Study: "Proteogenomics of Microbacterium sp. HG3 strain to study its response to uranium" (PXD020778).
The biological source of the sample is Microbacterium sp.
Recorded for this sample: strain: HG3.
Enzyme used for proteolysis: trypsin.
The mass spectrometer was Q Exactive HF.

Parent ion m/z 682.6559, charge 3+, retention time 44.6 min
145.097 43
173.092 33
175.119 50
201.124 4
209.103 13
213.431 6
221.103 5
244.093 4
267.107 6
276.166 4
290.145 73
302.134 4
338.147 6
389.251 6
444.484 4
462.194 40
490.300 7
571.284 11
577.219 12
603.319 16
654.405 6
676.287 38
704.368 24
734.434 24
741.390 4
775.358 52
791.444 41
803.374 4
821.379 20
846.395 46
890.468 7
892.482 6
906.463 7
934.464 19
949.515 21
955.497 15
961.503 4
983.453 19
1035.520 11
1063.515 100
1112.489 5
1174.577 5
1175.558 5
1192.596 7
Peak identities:
175.12 y1
201.12 internal-SI
209.10 internal-HA
267.11 internal-EH
290.15 y2
338.15 internal-EHA
462.19 y4
571.28 b5
577.22 y5
676.29 y6
775.36 y7
803.37 b7-H2O
821.38 b7
846.40 y8
906.46 a8
934.46 b8
983.45 y9
1063.52 b9
1112.49 y10
Plausible peptides:
  REGVEYSIEHAVVDGDDR (prob. 0.99)
Error: +0.4 ppm
Likely co-fragmented peptide: TAENGTGPFTLTR [z=2] - b2 173.09, y2 276.17, b3 302.13, y3 389.25, y4 490.30, y7 791.44, y9 949.52, y11 1192.60